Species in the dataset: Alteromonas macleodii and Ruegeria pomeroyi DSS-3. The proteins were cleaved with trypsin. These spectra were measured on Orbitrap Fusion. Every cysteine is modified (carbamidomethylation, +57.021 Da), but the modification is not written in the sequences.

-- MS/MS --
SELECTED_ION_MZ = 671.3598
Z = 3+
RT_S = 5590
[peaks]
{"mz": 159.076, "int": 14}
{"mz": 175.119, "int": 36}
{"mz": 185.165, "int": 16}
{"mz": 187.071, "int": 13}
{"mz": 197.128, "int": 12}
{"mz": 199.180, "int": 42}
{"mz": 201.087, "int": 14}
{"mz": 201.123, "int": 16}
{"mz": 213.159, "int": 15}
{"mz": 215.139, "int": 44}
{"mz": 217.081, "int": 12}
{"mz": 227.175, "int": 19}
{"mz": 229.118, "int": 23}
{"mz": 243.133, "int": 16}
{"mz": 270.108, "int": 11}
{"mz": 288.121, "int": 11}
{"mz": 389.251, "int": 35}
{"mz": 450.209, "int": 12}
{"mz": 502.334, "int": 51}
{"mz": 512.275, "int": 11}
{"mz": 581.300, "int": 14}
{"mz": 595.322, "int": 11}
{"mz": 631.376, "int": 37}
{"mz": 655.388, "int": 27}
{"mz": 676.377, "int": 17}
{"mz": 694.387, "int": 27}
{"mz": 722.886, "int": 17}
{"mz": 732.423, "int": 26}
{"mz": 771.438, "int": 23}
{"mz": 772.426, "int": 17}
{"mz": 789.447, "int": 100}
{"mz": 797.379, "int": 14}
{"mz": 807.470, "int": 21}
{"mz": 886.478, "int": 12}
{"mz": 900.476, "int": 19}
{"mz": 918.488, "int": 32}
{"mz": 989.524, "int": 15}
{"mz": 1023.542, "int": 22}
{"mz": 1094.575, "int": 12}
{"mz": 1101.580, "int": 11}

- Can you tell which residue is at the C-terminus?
  R = arginine.

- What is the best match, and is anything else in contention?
  #1 ILSGHSVLTDAEGTEITLR: 99%

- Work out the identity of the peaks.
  {"159.076": "int GT", "175.119": "y1", "185.165": "int VL-CO", "187.071": "int DA", "197.128": "int LT-H2O", "199.180": "a2", "201.087": "int AE", "201.123": "int LS", "213.159": "int VL", "215.139": "int LT", "217.081": "int TD", "227.175": "b2", "243.133": "int EI", "270.108": "int TDA-H2O", "288.121": "int TDA", "389.251": "y3", "502.334": "y4", "512.275": "b10++", "595.322": "b6", "631.376": "y5", "676.377": "b7-H2O", "694.387": "b7", "732.423": "y6", "771.438": "y7-H2O", "772.426": "y7-NH3", "789.447": "y7", "807.470": "b8", "900.476": "y8-H2O", "918.488": "y8", "989.524": "y9", "1023.542": "b10", "1094.575": "b11"}